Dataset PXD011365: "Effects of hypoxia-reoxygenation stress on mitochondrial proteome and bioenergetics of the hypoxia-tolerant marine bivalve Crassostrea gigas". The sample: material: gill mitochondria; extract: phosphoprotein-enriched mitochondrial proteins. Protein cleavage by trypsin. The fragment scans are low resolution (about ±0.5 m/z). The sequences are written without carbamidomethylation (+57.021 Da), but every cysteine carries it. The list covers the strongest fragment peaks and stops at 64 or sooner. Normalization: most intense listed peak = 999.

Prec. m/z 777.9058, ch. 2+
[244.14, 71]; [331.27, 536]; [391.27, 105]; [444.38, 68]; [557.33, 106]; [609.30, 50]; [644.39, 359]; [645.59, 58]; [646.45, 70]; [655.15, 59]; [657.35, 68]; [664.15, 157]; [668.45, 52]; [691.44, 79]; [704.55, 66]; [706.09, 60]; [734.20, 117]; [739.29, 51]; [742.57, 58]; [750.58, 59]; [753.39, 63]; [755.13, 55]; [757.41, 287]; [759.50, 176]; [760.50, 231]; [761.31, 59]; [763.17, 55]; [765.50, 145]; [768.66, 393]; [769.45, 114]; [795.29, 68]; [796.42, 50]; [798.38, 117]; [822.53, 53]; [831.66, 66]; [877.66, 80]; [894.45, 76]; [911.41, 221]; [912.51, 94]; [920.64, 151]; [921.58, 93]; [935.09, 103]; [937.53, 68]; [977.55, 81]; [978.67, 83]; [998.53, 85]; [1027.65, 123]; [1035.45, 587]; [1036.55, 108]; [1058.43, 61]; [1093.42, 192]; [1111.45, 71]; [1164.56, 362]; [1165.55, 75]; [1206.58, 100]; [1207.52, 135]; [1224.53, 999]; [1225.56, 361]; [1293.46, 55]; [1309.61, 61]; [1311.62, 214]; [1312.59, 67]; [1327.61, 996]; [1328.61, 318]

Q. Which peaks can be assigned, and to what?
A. 244.14 is y2 | 331.27 is y3 | 391.27 is b3 | 444.38 is y4 | 557.33 is y5 | 644.39 is y6 | 757.41 is y7 | 768.66 is precursor-H2O²⁺ | 798.38 is b6 | 894.45 is b7-NH3 | 911.41 is b7 | 912.51 is b7 isotope | 920.64 is y8 | 921.58 is y8 isotope | 998.53 is b8 | 1035.45 is y9 | 1036.55 is y9 isotope | 1093.42 is b9-H2O | 1111.45 is b9 | 1164.56 is y10 | 1165.55 is y10 isotope | 1206.58 is b10-H2O | 1207.52 is b10-NH3 | 1224.53 is b10 | 1225.56 is b10 isotope | 1309.61 is y11-H2O | 1311.62 is b11 | 1312.59 is b11 isotope | 1327.61 is y11 | 1328.61 is y11 isotope

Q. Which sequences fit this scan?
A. {"NIYEDYISILSPK": "99%"}

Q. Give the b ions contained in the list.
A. b3, b6, b7, b8, b9, b10 and b11.